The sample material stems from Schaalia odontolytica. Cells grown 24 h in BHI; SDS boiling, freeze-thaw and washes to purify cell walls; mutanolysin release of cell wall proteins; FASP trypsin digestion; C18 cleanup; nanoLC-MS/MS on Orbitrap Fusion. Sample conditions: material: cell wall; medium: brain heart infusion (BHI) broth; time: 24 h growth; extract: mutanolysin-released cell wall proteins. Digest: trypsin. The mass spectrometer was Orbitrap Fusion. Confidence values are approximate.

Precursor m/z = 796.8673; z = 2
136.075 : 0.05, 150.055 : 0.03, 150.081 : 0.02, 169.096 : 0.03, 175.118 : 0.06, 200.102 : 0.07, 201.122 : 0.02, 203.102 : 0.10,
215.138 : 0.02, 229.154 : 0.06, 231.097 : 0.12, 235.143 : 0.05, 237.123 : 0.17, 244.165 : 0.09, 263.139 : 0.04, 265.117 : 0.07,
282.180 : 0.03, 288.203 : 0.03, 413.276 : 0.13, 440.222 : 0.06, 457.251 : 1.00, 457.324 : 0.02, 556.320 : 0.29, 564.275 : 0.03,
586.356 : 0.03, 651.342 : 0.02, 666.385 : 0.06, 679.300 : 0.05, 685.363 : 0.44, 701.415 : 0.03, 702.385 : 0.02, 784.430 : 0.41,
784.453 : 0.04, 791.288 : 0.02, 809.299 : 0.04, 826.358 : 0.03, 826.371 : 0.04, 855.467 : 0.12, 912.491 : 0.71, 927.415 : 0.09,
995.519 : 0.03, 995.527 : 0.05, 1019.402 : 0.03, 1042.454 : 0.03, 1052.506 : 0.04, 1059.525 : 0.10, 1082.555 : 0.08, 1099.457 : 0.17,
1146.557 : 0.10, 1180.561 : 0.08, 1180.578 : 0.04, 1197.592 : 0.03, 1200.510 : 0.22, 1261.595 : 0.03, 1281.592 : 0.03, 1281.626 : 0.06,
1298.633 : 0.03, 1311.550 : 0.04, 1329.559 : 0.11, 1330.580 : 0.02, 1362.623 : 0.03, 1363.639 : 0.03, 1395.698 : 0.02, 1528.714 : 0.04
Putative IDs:
1. TETDSM(ox)GAVEVPANR 99%
Calculated monoisotopic mass: 1591.7148 Da
Mass error: +3.3 ppm
Cleavages seen: 11 of 14
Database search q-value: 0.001
Precursor neutral mass: 1591.720 Da
Residues whose order the peaks leave open: T1-E2, P12-N14
Assigned peaks:
ion	m/z
internal PA	169.096
y1	175.118
a2	203.102
b2	231.097
y4-NH3	440.222
y4	457.251
y5	556.320
y6	685.363
y7	784.430
b8-H2O	791.288
b8	809.299
y8	855.467
y9	912.491
y10-CH4SO	995.527
b10-H2O	1019.402
y10	1059.525
y11-CH4SO	1082.555
y11	1146.557
y12-CH4SO	1197.592
y12	1261.595
y13-CH4SO	1298.633
y13	1362.623